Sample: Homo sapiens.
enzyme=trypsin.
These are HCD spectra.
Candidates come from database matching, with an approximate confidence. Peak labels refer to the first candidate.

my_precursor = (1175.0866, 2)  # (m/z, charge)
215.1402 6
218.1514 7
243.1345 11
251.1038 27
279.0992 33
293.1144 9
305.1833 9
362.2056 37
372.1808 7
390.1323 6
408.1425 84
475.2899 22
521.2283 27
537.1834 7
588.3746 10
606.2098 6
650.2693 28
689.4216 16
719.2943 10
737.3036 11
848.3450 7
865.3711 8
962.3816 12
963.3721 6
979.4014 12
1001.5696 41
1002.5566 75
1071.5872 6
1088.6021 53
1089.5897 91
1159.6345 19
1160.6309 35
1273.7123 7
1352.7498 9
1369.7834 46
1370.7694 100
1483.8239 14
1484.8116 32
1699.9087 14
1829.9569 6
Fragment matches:
TL internal 215.1402
y2 218.1514
EI internal 243.1345
a2 251.1038
b2 279.0992
YE internal 293.1144
y3 305.1833
y4 362.2056
EIE internal 372.1808
b3-H2O 390.1323
b3 408.1425
y5 475.2899
b4 521.2283
y6 588.3746
b5 650.2693
y7 689.4216
b6-H2O 719.2943
b6 737.3036
b7-NH3 848.3450
b7 865.3711
b8-NH3 962.3816
b8 979.4014
y10 1002.5566
y11-H2O 1071.5872
y11 1089.5897
y12 1160.6309
y13 1273.7123
y14-H2O 1352.7498
y14 1370.7694
y15 1484.8116
y17 1699.9087
Best hit: DYEIESQNPLASPTN[+0.9840]TLLGSAK, probability 0.90 / DYEIESQN[+0.9840]PLASPTNTLLGSAK, probability 0.05
Modified residues: deamidation on N15
Mass error: +8.6 ppm
Matched intensity: 80%
Residues the ladder does not order: D1-Y2, P13-N15, A21-K22